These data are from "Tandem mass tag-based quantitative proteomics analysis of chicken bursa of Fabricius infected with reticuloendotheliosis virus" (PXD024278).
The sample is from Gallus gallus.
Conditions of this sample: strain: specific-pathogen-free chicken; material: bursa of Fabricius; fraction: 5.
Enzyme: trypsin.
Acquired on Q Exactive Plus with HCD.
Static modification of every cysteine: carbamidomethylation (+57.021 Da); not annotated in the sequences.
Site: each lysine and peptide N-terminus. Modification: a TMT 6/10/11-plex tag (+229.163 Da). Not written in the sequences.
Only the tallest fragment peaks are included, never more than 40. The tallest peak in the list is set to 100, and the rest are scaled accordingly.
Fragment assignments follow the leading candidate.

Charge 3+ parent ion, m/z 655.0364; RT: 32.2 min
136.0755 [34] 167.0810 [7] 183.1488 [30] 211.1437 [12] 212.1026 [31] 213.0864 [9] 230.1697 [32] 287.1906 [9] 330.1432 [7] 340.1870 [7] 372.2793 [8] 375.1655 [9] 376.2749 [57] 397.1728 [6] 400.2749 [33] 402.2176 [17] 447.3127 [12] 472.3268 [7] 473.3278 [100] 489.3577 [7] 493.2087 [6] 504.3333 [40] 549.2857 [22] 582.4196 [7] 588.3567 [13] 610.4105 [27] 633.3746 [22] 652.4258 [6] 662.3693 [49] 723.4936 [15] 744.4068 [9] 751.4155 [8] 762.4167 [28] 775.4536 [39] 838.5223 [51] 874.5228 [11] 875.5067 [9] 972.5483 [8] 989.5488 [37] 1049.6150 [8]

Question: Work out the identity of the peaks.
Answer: 376.2749 -> y1 +K, 473.3278 -> y2 +P, 588.3567 -> y3 +D, 751.4155 -> y4 +Y, 287.1906 -> b1 +G, 400.2749 -> b2 +L, 610.4105 -> b4 +PL, 723.4936 -> b5 +L, 838.5223 -> b6 +D, 1049.6150 -> b8 +PN, 372.2793 -> a2, 582.4196 -> a4, 183.1488 -> internal LP-CO, 211.1437 -> internal LP, 212.1026 -> internal PN, 213.0864 -> internal DP, 375.1655 -> internal PNY, 136.0755 -> imm. Y, 230.1697 -> tag ion

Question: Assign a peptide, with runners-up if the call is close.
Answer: GLPLLDPNYYDPK [0.99]

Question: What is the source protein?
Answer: NADH dehydrogenase [ubiquinone] 1 beta subcomplex subunit 11, mitochondrial (NDUFB11, A0A8V0X535), residues 114 to 126.

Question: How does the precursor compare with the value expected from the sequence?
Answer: The calculated m/z equals 655.0362; accordingly, the error equals +0.3 ppm.